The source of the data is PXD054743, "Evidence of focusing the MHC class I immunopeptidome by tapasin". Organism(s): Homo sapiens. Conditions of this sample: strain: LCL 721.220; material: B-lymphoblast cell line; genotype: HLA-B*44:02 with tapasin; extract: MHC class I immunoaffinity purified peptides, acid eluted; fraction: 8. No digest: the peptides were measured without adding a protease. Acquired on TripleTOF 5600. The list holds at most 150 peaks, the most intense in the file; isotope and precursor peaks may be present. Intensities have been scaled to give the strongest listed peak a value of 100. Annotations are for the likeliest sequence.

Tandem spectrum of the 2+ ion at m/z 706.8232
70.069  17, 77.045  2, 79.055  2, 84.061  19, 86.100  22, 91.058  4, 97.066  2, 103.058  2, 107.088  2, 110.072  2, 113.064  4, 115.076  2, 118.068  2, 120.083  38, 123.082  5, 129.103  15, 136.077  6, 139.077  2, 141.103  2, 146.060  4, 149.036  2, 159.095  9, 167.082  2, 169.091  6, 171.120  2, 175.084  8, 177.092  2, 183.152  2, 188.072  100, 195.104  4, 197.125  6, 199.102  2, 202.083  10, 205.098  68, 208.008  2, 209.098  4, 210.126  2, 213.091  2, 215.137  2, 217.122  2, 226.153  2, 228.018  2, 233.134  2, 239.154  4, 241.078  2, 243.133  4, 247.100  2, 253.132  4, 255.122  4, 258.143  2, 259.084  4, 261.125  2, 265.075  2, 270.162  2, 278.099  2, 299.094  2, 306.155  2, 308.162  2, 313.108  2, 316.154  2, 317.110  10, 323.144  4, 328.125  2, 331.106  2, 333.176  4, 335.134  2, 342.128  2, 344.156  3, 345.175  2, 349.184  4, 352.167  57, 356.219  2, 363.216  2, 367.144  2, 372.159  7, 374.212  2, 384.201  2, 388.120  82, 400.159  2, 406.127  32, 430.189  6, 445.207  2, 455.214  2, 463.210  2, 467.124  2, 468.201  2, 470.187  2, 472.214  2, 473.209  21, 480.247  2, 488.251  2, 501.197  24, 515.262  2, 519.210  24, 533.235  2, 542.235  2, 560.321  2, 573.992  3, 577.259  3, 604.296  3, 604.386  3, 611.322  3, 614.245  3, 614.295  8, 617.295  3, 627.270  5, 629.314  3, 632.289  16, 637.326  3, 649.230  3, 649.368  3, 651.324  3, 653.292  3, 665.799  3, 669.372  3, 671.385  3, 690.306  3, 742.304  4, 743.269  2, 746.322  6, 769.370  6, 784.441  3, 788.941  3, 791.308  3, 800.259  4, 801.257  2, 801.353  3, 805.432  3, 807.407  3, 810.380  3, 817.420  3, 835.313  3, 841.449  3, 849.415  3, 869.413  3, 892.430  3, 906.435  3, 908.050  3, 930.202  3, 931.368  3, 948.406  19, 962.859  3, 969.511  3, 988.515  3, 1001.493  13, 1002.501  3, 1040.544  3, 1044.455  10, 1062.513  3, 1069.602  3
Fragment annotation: 388.120 b3-H2O, 205.098 y1, 352.167 y2, 120.083 imm. F, 406.127 b3, 519.210 b4, 501.197 b4-H2O, 948.406 b8, 632.289 b5, 317.110 internal-NSD, 202.083 internal-NS, 1044.455 b9-NH3, 614.295 b5-H2O, 769.370 b7-CH4SO, 931.368 b8-NH3, 488.251 internal-M[Oxidation]LLN, 455.214 b4-CH4SO, 374.212 internal-M[Oxidation]LL, 342.128 b3-CH4SO, 261.125 internal-M[Oxidation]L, 241.078 b2-H2O, 233.134 internal-M[Oxidation]L-CO
ID: EEM[Oxidation]LLNSDIFW [very high, 99%]
PTMs: oxidation on M3
Elemental formula: C64H93N13O21S
Calculated mass: 1411.6330 Da
Intensity explained: 43%
Backbone bonds with an ion: 6 of 10
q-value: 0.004
Source protein: 2-hydroxyacyl-CoA lyase 2 (ILVBL, A1L0T0)
Protein positions: 378-388
Protein's organism: Homo sapiens
Order taken from the database: E1-M3, N6-D8